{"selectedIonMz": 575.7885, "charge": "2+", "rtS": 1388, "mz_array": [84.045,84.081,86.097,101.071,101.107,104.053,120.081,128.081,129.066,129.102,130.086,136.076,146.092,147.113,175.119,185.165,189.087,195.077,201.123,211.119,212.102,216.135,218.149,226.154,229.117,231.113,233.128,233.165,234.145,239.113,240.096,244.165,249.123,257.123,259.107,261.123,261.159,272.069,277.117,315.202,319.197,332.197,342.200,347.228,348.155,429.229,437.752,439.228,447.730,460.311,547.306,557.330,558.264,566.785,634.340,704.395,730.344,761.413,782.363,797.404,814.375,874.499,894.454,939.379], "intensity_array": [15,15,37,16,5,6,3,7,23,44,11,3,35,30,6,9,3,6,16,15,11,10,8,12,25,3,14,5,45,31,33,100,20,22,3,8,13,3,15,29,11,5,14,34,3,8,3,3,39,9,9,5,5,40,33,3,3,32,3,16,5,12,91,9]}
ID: QQPYSVETAK
Certainty: very strong, 99%
Mods: none
Elemental formula: C50H79N13O18
Share of listed intensity explained: 45%
Protein: Eukaryotic translation initiation factor 4 gamma 3-like (A0A7M6UG08)
Species: Nasonia vitripennis
Neutral mass: 1149.562 Da
Order taken from the database: V6-E7
Ions assigned: imm. E-H2O 84.045, imm. K-NH3 84.081, a1 101.071, imm. K 101.107, y1-H2O 129.102, y1-NH3 130.086, imm. Y 136.076, y1 147.113, y2-NH3 201.123, y2 218.149, b2-H2O 239.113, b2-NH3 240.096, b2 257.123, y3 319.197, internal PYS 348.155, y8 2+ 447.730, y5 547.306, parent-H2O 2+ 566.785, y6 634.340, y7 797.404, b7-H2O 814.375, y8 894.454

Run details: Sample species: Nasonia vitripennis. Protein cleavage by trypsin. MS/MS acquired on Q Exactive HF.